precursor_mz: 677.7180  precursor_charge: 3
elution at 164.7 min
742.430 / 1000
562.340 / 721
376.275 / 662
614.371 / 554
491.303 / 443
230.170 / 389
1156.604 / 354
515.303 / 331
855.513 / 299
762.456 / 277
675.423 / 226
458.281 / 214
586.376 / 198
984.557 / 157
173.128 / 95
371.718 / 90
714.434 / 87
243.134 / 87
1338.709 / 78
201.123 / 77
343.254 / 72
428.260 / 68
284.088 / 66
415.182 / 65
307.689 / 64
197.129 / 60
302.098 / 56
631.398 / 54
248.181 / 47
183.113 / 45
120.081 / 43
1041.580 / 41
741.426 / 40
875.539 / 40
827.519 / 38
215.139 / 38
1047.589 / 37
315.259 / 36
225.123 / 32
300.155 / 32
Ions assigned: 376.275 (y1 +K(tmt)), 491.303 (y2 +D), 562.340 (y3 +A), 675.423 (y4 +L), 762.456 (y5 +S), 875.539 (y6 +L), 1047.589 (y8 +GD), 343.254 (b1 +(tmt)-L), 458.281 (b2 +D), 515.303 (b3 +G), 614.371 (b4 +V), 742.430 (b5 +Q), 855.513 (b6 +L), 984.557 (b7 +E), 1041.580 (b8 +G), 1156.604 (b9 +D), 1338.709 (b11-H2O), 315.259 (a1), 586.376 (a4), 714.434 (a5), 827.519 (a6), 173.128 (LS-CO internal), 183.113 (LS-H2O internal), 201.123 (LS internal), 215.139 (LE-CO internal), 225.123 (LE-H2O internal), 243.134 (LE internal), 284.088 (EGD-H2O internal), 300.155 (LEG internal), 302.098 (EGD internal), 415.182 (LEGD internal), 230.170 (whole tag)
Sequences that fit: {"(tmt)-LDGVQLEGDLSLADK(tmt)": "near certain"}
Elemental formula: C83[13C]8H153N19[15N]2O30 | Precursor error: +1.0 ppm | Cleavages seen: 14 of 14 | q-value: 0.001 | Source protein: Protein AHNAK2 (AHNAK2, Q8IVF2) | Protein's organism: Homo sapiens

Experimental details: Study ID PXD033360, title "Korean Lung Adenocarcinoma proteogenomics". Taxonomy: Homo sapiens. Digestion enzyme: trypsin. Spectra were recorded on Q Exactive using HCD fragmentation.